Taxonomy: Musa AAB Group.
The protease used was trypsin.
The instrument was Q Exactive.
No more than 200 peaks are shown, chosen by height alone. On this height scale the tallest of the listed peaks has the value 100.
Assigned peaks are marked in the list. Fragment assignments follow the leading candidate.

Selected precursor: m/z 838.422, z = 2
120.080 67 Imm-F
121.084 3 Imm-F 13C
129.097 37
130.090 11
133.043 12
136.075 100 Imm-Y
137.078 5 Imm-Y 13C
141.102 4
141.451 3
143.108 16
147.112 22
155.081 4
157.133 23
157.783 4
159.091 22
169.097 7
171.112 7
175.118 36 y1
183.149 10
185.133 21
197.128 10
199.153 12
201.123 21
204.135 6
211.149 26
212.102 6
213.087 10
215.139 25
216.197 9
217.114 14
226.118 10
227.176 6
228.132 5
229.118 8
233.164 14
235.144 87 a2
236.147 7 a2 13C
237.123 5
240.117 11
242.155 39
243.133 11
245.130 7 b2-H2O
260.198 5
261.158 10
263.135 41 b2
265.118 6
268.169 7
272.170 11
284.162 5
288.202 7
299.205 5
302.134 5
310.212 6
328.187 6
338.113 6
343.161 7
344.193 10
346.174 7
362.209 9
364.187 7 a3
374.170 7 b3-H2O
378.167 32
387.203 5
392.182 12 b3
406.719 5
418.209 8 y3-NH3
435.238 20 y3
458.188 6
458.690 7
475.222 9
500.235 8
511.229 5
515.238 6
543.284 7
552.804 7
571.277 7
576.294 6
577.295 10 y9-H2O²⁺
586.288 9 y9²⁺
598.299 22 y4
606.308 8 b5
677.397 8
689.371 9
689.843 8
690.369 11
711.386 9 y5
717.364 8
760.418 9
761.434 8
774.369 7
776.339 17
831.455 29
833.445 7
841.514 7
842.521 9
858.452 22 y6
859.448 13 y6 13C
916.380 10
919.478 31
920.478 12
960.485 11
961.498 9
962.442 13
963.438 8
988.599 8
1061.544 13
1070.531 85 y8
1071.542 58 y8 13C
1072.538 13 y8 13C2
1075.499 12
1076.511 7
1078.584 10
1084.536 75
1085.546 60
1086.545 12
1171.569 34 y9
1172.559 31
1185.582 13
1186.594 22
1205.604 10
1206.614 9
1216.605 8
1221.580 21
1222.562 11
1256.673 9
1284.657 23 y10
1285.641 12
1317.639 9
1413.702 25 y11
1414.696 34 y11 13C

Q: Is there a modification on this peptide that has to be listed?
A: No, none.

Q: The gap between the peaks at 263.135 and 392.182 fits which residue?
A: They sit 129.047 apart, and that matches glutamate (E) (residue mass 129.043).

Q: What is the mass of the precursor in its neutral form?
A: M = (m/z − 1.00728) × 2 = 1674.829 Da.

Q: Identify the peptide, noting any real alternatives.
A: YVELTPDFIYPYR (confidence 99%)